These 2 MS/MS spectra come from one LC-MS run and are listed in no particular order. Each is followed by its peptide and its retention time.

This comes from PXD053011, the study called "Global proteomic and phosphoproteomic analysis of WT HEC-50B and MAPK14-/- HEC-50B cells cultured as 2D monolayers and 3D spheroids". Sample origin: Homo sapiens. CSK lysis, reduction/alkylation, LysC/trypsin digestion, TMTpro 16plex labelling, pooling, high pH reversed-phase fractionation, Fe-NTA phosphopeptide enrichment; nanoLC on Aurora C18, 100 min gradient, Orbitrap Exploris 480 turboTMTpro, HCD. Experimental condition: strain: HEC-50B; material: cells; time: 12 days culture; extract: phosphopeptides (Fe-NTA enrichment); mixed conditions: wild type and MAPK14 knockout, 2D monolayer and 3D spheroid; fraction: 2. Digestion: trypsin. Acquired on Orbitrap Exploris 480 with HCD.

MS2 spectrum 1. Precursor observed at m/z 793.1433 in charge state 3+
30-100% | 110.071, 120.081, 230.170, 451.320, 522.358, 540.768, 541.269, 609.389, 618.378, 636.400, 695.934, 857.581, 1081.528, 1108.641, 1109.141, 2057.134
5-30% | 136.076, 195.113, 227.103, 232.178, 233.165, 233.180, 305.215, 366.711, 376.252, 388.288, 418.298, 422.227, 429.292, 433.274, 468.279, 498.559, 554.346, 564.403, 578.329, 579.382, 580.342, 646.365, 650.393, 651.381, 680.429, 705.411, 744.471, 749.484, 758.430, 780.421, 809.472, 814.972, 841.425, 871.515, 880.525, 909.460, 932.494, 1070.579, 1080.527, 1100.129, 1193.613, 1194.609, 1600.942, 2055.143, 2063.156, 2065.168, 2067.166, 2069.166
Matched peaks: y(1) +K[TMTpro] 451.32, y(2) +A 522.36, y(3) +G 579.38, y(4) +G 636.40, y(5) +L 749.48, y(14)^2 880.53, b(1) +[TMTpro]-A 376.25, b(3) +LE 618.38, b(4) +S 705.41, b(11)^2 758.43, b(12)^2 +I 814.97, b(13)^2 +L 871.52, b(7)-17 1070.58, imm F 120.08, intact tag 305.22
Peptide matches:
- [TMTpro]-ALESPERPFLAILGGAK[TMTpro]	0.99
Retention time: 80.0 min

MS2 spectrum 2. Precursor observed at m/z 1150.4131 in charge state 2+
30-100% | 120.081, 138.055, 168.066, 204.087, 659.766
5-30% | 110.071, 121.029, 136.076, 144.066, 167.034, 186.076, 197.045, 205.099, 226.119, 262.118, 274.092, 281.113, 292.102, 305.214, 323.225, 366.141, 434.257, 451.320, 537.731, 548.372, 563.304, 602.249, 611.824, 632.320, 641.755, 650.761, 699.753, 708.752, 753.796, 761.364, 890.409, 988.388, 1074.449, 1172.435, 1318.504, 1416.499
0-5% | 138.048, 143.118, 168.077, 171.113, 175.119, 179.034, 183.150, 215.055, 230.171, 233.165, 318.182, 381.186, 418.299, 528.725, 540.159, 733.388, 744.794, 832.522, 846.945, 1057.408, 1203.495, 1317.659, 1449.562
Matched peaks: y(2) +FD 281.11, b(1) +[TMTpro]-E 434.26, b(2) +E 563.30, b(5) +S[Phospho]EE 988.39, b(3)-98 632.32, b(4)-98 761.36, b(5)-98 890.41, b(6)-98 1057.41, b(7)-98 1172.44, b(9)-98 1416.50, imm F 120.08, intact tag 305.21
Peptide matches:
- [TMTpro]-EES[Phospho]EES[Phospho]DEDMGFGLFD	0.99
Retention time: 82.7 min